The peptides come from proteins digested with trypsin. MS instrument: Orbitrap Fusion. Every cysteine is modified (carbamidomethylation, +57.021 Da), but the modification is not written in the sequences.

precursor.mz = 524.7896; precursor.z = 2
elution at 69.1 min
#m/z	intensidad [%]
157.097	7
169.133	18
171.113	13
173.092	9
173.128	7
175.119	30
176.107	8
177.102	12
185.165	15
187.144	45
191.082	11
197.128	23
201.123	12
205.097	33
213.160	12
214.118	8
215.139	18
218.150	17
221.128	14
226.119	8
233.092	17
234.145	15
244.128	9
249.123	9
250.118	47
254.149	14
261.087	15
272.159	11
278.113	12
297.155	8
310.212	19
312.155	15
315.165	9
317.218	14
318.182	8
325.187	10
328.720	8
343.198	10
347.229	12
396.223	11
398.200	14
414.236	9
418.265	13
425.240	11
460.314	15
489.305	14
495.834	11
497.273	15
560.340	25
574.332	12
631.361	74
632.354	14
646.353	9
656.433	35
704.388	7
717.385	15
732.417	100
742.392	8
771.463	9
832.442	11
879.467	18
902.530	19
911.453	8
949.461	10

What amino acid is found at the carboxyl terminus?
Lysine, i.e. K.

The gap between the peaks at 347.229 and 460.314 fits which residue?
The gap is 113.085, which matches leucine or isoleucine (L/I), residue mass 113.084.

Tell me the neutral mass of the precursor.
Multiplying (m/z − 1.00728) by 2 gives a neutral mass of 1047.565 Da.

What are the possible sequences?
NYDPVLLSK - 0.99

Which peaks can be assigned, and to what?
250.118  a2
656.433  y6
460.314  y4
261.087  b2-NH3
234.145  y2
347.229  y3
278.113  b2
771.463  y7
328.720  y6 2+

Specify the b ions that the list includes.
b2.